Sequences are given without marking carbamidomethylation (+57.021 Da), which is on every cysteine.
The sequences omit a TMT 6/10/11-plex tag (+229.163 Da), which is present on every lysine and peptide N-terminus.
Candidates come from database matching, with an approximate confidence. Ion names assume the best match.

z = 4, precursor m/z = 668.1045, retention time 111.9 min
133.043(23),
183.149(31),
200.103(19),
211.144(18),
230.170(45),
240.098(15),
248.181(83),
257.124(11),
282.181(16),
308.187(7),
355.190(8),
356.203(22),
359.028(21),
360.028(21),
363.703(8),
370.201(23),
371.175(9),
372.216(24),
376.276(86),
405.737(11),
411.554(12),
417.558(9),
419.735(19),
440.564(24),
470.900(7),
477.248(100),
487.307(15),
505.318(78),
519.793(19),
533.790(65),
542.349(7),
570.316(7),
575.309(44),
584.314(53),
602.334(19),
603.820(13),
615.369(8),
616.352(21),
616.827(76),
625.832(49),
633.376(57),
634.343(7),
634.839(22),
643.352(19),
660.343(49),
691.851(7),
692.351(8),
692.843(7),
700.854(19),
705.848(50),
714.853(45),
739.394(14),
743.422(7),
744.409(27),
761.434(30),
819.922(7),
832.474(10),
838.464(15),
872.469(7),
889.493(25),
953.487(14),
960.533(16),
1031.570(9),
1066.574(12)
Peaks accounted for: [(133.043, "imm. C(cam)"), (183.149, "internal PL-CO"), (200.103, "internal AQ"), (211.144, "internal PL"), (230.170, "whole tag"), (257.124, "internal QQ"), (282.181, "internal PLA"), (308.187, "y(3)-H2O++"), (370.201, "b(5)++"), (371.175, "internal CPL"), (372.216, "y(4)-H2O++"), (376.276, "y(1)"), (419.735, "b(6)++"), (477.248, "b(7)++"), (487.307, "b(3)"), (505.318, "y(2)"), (533.790, "b(8)++"), (575.309, "b(9)-H2O++"), (584.314, "b(9)++"), (602.334, "b(4)"), (615.369, "y(3)-H2O"), (616.352, "y(3)-NH3"), (625.832, "b(10)-H2O++"), (633.376, "y(3)"), (634.839, "b(10)++"), (705.848, "b(11)-H2O++"), (714.853, "b(11)++"), (739.394, "b(5)"), (743.422, "y(4)-H2O"), (744.409, "y(4)-NH3"), (761.434, "y(4)"), (819.922, "b(13)++"), (832.474, "y(5)"), (838.464, "b(6)"), (872.469, "y(6)-NH3"), (889.493, "y(6)"), (953.487, "b(7)"), (960.533, "y(7)"), (1031.570, "y(8)"), (1066.574, "b(8)")]
Possible peptides:
1. VTGDHVDLTTCPLAAGAQQEK (confidence 99%)
Calculated mass: 2668.3896 Da
Precursor mass error: -0.3 ppm
Share of listed intensity explained: 71%
Backbone bonds with an ion: 17 of 20
From protein: Cystatin-M (CST6, Q15828)
Protein positions: 103-123
Species: Homo sapiens

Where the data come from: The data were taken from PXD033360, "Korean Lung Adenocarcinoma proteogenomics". Material from Homo sapiens was analysed. Recorded for this sample: material: lung tissue; clinical group: never-smoker lung adenocarcinoma without EGFR or ALK alteration; extract: tryptic peptides, high-pH reversed-phase fraction, global proteome; fraction: 10. Peptides were generated by digestion with trypsin. Spectra from Q Exactive, fragmentation method HCD.